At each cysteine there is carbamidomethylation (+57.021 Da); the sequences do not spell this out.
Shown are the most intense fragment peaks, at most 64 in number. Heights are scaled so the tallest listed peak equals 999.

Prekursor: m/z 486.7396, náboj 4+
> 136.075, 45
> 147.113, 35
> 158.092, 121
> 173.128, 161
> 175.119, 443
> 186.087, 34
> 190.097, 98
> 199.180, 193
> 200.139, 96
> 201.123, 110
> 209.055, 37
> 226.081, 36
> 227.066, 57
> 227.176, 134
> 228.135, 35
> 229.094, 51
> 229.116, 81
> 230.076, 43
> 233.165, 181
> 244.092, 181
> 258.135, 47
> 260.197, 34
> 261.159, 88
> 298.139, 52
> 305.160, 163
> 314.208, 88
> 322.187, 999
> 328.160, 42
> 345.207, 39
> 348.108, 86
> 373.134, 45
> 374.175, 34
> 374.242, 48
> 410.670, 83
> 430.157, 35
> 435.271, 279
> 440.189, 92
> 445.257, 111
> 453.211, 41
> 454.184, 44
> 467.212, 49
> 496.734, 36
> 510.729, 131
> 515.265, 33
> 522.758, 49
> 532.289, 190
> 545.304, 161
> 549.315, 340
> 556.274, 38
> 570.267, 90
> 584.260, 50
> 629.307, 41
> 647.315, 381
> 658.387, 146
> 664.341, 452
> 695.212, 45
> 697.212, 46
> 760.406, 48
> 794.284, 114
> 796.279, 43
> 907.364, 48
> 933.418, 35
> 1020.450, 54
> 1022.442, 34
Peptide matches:
#1 DQEGQDVLLFIDNIFR, carrying a sodium ion in place of a proton (+21.982 Da) at an undetermined site | 90%
Peak assignments:
> 136.075, 45 <?>
> 147.113, 35 <?>
> 158.092, 121 <y1-NH3>
> 173.128, 161 <?>
> 175.119, 443 <y1>
> 186.087, 34 <internal GQ>
> 190.097, 98 <?>
> 199.180, 193 <internal LL-CO>
> 200.139, 96 <internal NI-CO>
> 201.123, 110 <internal ID-CO>
> 209.055, 37 <?>
> 226.081, 36 <b2-H2O>
> 227.066, 57 <b2-NH3>
> 227.176, 134 <internal LL>
> 228.135, 35 <internal NI>
> 229.094, 51 <?>
> 229.116, 81 <internal ID>
> 230.076, 43 <internal DN>
> 233.165, 181 <internal LF-CO>
> 244.092, 181 <b2>
> 258.135, 47 <?>
> 260.197, 34 <?>
> 261.159, 88 <internal LF>
> 298.139, 52 <?>
> 305.160, 163 <y2-NH3>
> 314.208, 88 <?>
> 322.187, 999 <y2>
> 328.160, 42 <?>
> 345.207, 39 <?>
> 348.108, 86 <?>
> 373.134, 45 <b3>
> 374.175, 34 <?>
> 374.242, 48 <internal LLF>
> 410.670, 83 <?>
> 430.157, 35 <b4>
> 435.271, 279 <y3>
> 440.189, 92 <?>
> 445.257, 111 <?>
> 453.211, 41 <?>
> 454.184, 44 <?>
> 467.212, 49 <?>
> 496.734, 36 <?>
> 510.729, 131 <?>
> 515.265, 33 <?>
> 522.758, 49 <?>
> 532.289, 190 <y4-NH3>
> 545.304, 161 <?>
> 549.315, 340 <y4>
> 556.274, 38 <?>
> 570.267, 90 <?>
> 584.260, 50 <?>
> 629.307, 41 <?>
> 647.315, 381 <y5-NH3>
> 658.387, 146 <?>
> 664.341, 452 <y5>
> 695.212, 45 <b6>
> 697.212, 46 <?>
> 760.406, 48 <y6-NH3>
> 794.284, 114 <b7>
> 796.279, 43 <?>
> 907.364, 48 <b8>
> 933.418, 35 <?>
> 1020.450, 54 <b9>
> 1022.442, 34 <?>

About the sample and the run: Sample from Mus musculus. The enzyme used for digestion was trypsin. Fragmentation by HCD; spectra measured on Q Exactive Plus.